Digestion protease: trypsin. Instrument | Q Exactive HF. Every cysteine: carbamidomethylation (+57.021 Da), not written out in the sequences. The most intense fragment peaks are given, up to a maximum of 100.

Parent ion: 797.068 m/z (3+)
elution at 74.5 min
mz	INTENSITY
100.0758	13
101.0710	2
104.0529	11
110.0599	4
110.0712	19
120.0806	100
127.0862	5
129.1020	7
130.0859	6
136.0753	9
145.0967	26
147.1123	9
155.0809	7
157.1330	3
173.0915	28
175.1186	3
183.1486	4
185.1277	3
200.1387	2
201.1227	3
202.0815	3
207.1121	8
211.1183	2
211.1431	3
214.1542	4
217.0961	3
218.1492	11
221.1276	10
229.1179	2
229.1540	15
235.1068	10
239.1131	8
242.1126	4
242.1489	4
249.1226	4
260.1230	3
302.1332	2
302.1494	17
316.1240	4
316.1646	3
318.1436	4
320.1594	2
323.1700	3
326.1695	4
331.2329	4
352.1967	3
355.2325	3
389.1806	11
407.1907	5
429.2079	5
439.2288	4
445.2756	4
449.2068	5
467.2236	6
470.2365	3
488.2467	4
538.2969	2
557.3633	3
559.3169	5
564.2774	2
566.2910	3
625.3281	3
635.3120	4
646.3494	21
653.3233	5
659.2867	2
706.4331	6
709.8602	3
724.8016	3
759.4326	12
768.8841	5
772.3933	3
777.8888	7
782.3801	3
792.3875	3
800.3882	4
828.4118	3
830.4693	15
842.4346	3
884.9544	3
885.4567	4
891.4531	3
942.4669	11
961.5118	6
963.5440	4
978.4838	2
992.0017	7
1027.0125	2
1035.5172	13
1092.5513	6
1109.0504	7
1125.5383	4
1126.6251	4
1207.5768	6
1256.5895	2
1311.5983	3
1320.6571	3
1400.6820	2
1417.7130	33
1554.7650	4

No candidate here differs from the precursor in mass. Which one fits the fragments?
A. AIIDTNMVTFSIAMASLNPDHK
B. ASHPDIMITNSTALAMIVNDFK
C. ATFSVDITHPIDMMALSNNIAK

Selected: C, ATFSVDITHPIDMMALSNNIAK.

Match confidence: 0.99
Fragment assignments: [(104.0529, "immonium M"), (110.0712, "immonium H"), (120.0806, "immonium F"), (129.1020, "y1-18"), (130.0859, "y1-17"), (145.0967, "a2"), (147.1123, "y1"), (155.0809, "b2-18"), (157.1330, "internal AL-28"), (173.0915, "b2"), (183.1486, "internal PI-28"), (185.1277, "internal AL"), (200.1387, "y2-18"), (201.1227, "y2-17"), (202.0815, "internal SN"), (207.1121, "internal FS-28"), (211.1183, "internal TH-28"), (211.1431, "internal PI"), (217.0961, "internal FS-18"), (218.1492, "y2"), (221.1276, "internal TF-28"), (229.1179, "internal DI"), (235.1068, "internal FS"), (239.1131, "internal TH"), (249.1226, "internal TF"), (302.1332, "internal SVD"), (302.1494, "b3-18"), (316.1240, "internal SNN"), (320.1594, "b3"), (326.1695, "internal PID"), (331.2329, "y3"), (352.1967, "internal ITH"), (389.1806, "b4-18"), (407.1907, "b4"), (429.2079, "internal LSNN"), (445.2756, "y4"), (467.2236, "internal DITH"), (488.2467, "b5-18"), (559.3169, "y5"), (646.3494, "y6"), (659.2867, "internal PIDMMA"), (759.4326, "y7"), (768.8841, "y14-18(2+)"), (777.8888, "y14(2+)"), (828.4118, "y15(2+)"), (830.4693, "y8"), (884.9544, "y16(2+)"), (885.4567, "y16(2+) M+1"), (942.4669, "y17(2+)"), (961.5118, "y9"), (992.0017, "y18(2+)"), (1027.0125, "y19-17(2+)"), (1035.5172, "y19(2+)"), (1092.5513, "y10"), (1109.0504, "y20(2+)"), (1207.5768, "y11"), (1320.6571, "y12"), (1400.6820, "y13-17"), (1417.7130, "y13"), (1554.7650, "y14")]